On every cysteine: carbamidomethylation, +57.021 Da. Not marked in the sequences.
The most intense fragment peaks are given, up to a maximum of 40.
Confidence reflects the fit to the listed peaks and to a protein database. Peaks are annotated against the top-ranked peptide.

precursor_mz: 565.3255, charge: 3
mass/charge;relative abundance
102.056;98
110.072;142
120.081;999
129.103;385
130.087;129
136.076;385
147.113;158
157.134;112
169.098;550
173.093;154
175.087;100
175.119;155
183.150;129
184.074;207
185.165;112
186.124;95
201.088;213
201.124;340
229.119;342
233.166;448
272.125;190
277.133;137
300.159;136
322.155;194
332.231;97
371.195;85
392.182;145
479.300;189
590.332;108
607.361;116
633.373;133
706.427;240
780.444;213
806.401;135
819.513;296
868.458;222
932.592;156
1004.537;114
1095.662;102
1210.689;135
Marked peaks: nothing assigned
Ranked matches: unidentified
Observed mass: 1692.955 Da

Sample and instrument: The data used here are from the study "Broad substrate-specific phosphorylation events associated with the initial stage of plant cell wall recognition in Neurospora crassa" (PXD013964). Organism of origin: Neurospora crassa. The sample: strain: FGSC 2489; genotype: wild type; medium: Vogel's salts, pre-grown on 2% sucrose; treatment: cellobiose; dose: 0.5%; time: 2 minute. Digestion protease: trypsin. These spectra were measured on Q Exactive.